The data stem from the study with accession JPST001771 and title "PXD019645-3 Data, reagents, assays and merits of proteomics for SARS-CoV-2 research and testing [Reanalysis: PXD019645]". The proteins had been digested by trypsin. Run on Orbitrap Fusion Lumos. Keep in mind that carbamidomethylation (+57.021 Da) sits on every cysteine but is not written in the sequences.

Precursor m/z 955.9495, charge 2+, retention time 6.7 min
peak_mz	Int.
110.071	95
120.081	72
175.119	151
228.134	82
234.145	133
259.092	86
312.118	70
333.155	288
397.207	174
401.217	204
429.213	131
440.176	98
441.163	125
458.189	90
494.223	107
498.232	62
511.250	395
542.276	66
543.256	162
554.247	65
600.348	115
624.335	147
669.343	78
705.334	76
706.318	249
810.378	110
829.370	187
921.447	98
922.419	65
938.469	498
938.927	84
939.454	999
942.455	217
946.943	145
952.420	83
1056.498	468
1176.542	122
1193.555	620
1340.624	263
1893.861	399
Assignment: QAEELFHNLCTQQHR (confidence 0.99)
Modified residues: only the fixed ones
Calculated mass: 1909.8853 Da
Bonds covered: 8 of 14
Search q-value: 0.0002
Order taken from the database: Q1-E4, T11-H14
Annotation: {"imm H": 110.07, "imm F": 120.08, "y1": 175.12, "b3-NH3": 312.12, "b4-H2O": 440.18, "b4-NH3": 441.16, "b4": 458.19, "b5-NH3": 554.25, "y5": 669.34, "y6": 829.37, "y7": 942.46, "parent-H2O 2+": 946.94, "b8-NH3": 952.42, "y8": 1056.50, "y9": 1193.56, "y10": 1340.62}